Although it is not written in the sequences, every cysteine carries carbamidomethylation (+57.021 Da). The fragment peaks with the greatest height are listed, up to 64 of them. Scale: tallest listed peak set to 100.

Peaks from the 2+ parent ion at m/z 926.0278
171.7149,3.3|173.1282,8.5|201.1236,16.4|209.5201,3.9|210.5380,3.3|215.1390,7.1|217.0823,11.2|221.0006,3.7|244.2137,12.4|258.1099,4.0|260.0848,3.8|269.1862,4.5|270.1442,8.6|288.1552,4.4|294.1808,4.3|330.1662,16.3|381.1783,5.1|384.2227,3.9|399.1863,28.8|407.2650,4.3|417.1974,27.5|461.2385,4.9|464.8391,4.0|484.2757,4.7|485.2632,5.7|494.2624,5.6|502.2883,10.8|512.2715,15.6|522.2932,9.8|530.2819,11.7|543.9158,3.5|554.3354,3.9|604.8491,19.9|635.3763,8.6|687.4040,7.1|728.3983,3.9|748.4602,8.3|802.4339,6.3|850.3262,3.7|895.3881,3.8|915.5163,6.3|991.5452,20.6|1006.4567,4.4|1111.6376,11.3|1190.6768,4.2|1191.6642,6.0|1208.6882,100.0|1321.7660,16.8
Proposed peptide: SLSEILPPVIDLLQDAK (0.99)
Modified residues: none
Formula: C84H143N19O27
Mass error: +0.5 ppm
Backbone bonds with an ion: 10 of 16
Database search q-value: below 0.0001
Measured neutral mass: 1850.041 Da
Residues the ladder does not order: S1-L2, P8-V9, Q14-K17
Peaks accounted for: 461.2385 = y4 | 687.4040 = y6 | 802.4339 = y7 | 915.5163 = y8 | 1111.6376 = y10 | 1208.6882 = y11 | 604.8491 = y11++ | 1321.7660 = y12 | 201.1236 = b2 | 288.1552 = b3 | 417.1974 = b4 | 530.2819 = b5 | 1190.6768 = y11-H2O | 1191.6642 = y11-NH3 | 270.1442 = b3-H2O | 399.1863 = b4-H2O | 512.2715 = b5-H2O | 173.1282 = a2 | 502.2883 = a5 | 217.0823 = internal-SE | 294.1808 = internal-PPV | 330.1662 = internal-LSE | 407.2650 = internal-LPPV | 522.2932 = internal-PPVID | 635.3763 = internal-PPVIDL

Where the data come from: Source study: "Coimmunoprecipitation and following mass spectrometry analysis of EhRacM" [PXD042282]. Organism of origin: Entamoeba histolytica HM-1:IMSS. Experimental condition: strain: HM-1:IMSS; material: trophozoites; genotype: HA-EhRacM overexpression; treatment: DSP crosslinking; medium: BIS medium; extract: anti-HA co-immunoprecipitation eluate. The peptides result from digestion with trypsin. Data acquired on Orbitrap Fusion Lumos.